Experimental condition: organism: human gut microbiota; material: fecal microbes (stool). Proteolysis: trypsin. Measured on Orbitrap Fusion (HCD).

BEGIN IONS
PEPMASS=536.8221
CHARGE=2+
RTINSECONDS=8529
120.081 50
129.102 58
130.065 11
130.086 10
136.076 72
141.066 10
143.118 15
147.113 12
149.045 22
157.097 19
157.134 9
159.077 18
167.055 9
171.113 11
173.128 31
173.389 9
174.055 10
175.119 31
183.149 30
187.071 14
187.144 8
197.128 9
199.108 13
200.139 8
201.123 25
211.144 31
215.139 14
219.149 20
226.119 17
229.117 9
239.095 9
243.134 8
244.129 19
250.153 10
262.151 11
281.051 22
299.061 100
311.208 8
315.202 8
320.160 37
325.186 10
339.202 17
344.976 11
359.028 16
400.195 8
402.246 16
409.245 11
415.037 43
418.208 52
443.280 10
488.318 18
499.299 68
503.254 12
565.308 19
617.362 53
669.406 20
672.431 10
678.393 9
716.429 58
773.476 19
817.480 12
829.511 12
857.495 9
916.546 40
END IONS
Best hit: GVSLVEILSR (99%)
Elemental formula: C47H85N13O15; Backbone bonds with an ion: 7 of 9; Specificity: one end was not made by the enzyme
Labelled peaks: 716.429 = y6; 129.102 = a2; 617.362 = y5; 916.546 = y8; 175.119 = y1; 157.097 = b2; 244.129 = b3; 488.318 = y4; 226.119 = b3-H2O; 339.202 = b4-H2O; 829.511 = y7; 262.151 = y2